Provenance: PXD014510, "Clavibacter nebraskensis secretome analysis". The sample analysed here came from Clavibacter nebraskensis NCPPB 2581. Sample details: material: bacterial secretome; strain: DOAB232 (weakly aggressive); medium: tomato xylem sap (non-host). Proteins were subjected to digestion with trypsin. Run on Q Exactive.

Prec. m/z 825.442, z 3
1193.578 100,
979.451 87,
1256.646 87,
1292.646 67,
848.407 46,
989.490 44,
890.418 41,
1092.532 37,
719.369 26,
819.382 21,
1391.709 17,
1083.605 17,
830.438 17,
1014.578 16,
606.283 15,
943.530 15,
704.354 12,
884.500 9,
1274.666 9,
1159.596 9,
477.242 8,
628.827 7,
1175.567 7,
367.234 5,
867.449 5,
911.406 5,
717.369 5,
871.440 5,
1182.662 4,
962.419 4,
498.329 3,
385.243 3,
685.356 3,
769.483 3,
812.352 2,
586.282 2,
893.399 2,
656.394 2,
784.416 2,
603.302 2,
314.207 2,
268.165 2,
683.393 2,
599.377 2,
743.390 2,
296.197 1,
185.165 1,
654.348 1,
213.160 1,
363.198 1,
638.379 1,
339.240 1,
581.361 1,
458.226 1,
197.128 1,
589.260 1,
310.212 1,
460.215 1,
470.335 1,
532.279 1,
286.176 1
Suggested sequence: IVTAITGLDAQVVTLMEIENSTR (99%)
PTMs: none; Chemical formula: C106H184N28O37S; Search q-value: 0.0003; Protein match: Extracellular nuclease (CMN_00751, A0AAI9EJP9); Protein positions: 355-377; Observed mass: 2473.304 Da
Assigned peaks: 1193.578 = y10+, 979.451 = y8+, 1292.646 = y11+, 848.407 = y7+, 1092.532 = y9+, 719.369 = y6+, 1391.709 = y12+, 1083.605 = b11+, 606.283 = y5+, 884.500 = b9+, 477.242 = y4+, 1175.567 = y10-H2O+, 367.234 = b4-H2O+, 1182.662 = b12+, 962.419 = y8-NH3+, 498.329 = b5+, 385.243 = b4+, 769.483 = b8+, 656.394 = b7+, 314.207 = b3+, 268.165 = int(TAI-H2O), 599.377 = b6+, 296.197 = b3-H2O+, 185.165 = a2+, 213.160 = b2+, 363.198 = y3+, 638.379 = b7-H2O+, 581.361 = b6-H2O+, 589.260 = y5-NH3+, 460.215 = y4-NH3+, 470.335 = a5+, 286.176 = int(TAI)